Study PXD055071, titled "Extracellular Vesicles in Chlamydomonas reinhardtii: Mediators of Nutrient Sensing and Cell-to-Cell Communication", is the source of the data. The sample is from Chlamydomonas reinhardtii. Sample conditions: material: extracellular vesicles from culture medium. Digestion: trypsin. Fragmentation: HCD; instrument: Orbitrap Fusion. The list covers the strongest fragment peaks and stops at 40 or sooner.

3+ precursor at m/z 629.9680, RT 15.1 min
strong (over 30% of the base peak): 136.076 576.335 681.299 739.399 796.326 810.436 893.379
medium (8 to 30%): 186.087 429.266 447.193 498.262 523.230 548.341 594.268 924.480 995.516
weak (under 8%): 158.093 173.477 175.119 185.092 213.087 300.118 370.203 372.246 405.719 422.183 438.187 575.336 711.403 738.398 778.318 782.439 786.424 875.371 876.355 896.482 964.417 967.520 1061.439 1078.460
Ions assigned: {"175.119": "y1+ +R", "422.183": "y3+ +SC[Carbamidomethyl]", "523.230": "y4+ +T", "594.268": "y5+ +A", "681.299": "y6+ +S", "796.326": "y7+ +D", "893.379": "y8+ +P", "447.193": "y8++", "964.417": "y9+ +A", "1078.460": "y10+ +N", "372.246": "b2+ +[TMT6plex]-AA", "429.266": "b3+ +G", "576.335": "b4+ +F", "739.399": "b5+ +Y", "810.436": "b6+ +A", "924.480": "b7+ +N", "995.516": "b8+ +A", "158.093": "y1-NH3+", "778.318": "y7-H2O+", "875.371": "y8-H2O+", "876.355": "y8-NH3+", "438.187": "y8-H2O++", "1061.439": "y10-NH3+", "548.341": "a4+", "711.403": "a5+", "782.439": "a6+", "896.482": "a7+", "967.520": "a8+", "185.092": "internal-PD-CO", "186.087": "internal-AN", "213.087": "internal-PD", "300.118": "internal-PDS", "136.076": "imm. Y"}
Best candidate: [TMT6plex]-AAGFYANAPDSATSC[Carbamidomethyl]R
P(correct): 99%
Runners-up: n/a
Elemental formula: C77[13C]4H123N22[15N]O27S; Intensity explained: 94%; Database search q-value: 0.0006; Neutral mass: 1886.882 Da; Specificity: one end was not made by the enzyme; Residues whose order the peaks leave open: A1-A2, S14-C15